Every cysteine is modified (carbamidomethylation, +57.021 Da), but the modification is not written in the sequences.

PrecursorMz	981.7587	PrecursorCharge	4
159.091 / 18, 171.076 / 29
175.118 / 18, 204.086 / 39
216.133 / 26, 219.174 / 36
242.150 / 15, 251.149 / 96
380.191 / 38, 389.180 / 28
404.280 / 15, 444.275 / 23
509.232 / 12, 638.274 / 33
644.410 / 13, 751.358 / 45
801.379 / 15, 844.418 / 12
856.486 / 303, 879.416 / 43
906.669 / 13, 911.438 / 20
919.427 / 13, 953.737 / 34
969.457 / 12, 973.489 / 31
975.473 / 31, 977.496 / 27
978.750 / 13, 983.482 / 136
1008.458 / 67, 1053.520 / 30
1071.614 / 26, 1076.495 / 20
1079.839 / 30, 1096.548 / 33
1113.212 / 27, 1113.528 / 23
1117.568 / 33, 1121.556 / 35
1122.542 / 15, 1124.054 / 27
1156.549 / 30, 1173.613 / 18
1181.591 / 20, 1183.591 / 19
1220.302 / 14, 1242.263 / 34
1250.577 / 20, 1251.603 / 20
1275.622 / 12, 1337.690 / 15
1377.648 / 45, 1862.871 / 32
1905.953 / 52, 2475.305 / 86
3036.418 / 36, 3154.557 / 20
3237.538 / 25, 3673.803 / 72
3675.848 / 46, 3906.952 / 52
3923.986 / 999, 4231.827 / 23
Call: LHEEEIQELQ(+0.98)AQIQEQHVQIDVDVSKPDLTAALR, 0.75; or LHEEEIQELQAQIQEQHVQIDVDVSKPDLTAALR as its M+1 isotope, 0.20
Species: Homo sapiens; Precursor neutral mass: 3923.006 Da
Fragment assignments, assuming the first: {"175.118": "y1", "251.149": "b2", "380.191": "b3", "509.232": "b4", "638.274": "b5", "644.410": "y6", "751.358": "b6", "856.486": "y8", "879.416": "b7", "977.496": "p-NH3⁴⁺", "1008.458": "b8", "1071.614": "y10", "1121.556": "b9", "1156.549": "b19²⁺", "1250.577": "b10", "1337.690": "y24²⁺", "1377.648": "b23²⁺", "1905.953": "y33²⁺", "2475.305": "y22", "3673.803": "y32", "3923.986": "p"}

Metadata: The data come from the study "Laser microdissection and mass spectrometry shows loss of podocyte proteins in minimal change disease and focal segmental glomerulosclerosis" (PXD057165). Source species: Homo sapiens. Experimental condition: material: kidney glomeruli (laser-microdissected, FFPE biopsy); clinical group: membranous nephropathy. Protease used: trypsin. The data come from Q Exactive.